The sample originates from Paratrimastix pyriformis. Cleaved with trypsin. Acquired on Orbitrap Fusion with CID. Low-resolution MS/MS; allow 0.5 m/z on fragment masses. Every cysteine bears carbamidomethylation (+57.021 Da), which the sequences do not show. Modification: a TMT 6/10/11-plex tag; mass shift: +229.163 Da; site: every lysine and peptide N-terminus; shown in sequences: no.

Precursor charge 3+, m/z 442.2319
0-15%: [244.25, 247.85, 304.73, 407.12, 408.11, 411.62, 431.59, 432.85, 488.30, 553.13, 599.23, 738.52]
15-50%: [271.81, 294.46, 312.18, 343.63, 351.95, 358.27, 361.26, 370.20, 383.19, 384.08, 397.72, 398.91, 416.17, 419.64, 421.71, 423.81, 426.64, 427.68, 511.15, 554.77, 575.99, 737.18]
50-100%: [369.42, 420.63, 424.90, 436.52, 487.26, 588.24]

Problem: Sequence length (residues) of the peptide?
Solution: A total of 9 residues.

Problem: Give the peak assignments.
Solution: y2 = 312.18, b1 = 358.27, y6++ = 369.42, y3 = 383.19, y3 M+1 = 384.08, y7++ = 419.64, p-H2O+++ = 436.52, b2 = 487.26, b2 M+1 = 488.30, y4 = 511.15, b8++ = 575.99, b3 = 588.24, y6 = 737.18

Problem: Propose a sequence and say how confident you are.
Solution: QETPEQAHR
Certainty: 99%
Also possible: -

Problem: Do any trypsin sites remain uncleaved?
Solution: Zero missed sites.

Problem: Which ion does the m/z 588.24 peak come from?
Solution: The peak at m/z 588.24 is the ion b3, which here means the first 3 residues (QET), charge 1+.

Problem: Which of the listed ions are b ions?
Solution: b1, b2, b3 and b8.

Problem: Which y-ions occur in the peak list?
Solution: y2, y3, y4, y6 and y7.